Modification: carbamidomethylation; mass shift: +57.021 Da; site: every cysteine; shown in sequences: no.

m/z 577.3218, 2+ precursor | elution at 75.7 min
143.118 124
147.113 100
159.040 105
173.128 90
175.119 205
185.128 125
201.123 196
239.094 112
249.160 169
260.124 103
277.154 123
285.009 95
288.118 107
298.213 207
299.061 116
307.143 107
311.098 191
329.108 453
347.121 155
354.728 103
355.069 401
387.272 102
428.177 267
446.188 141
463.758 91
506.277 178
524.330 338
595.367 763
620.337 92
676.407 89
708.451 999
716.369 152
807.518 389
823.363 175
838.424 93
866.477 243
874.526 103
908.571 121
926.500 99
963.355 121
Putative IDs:
1) (+43.01)-DSTVLAHVLR (confident)
Modifications: carbamylation on the N-terminus
Chemical formula: C49H84N16O16
Precursor error: +3.4 ppm
Explained intensity: 57%
Bond coverage: 8 of 9
Species: Homo sapiens
Peak annotations: 708.451 is y(6), 595.367 is y(5), 329.108 is b(3)-H2O, 807.518 is y(7), 524.330 is y(4), 428.177 is b(4)-H2O, 175.119 is y(1), 201.123 is int TV, 347.121 is b(3), 446.188 is b(4), 185.128 is int LA, 908.571 is y(8), 159.040 is b(1), 354.728 is y(6) 2+, 387.272 is y(3), 173.128 is int TV-CO

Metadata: The sample under study is from Homo sapiens. Experimental condition: strain: NB4; material: cells; medium: RPMI-1640; method: label-free nanoLC-MS/MS, Q Exactive, Top10 HCD. Peptides were produced with trypsin as the protease. Method used for fragmentation: HCD.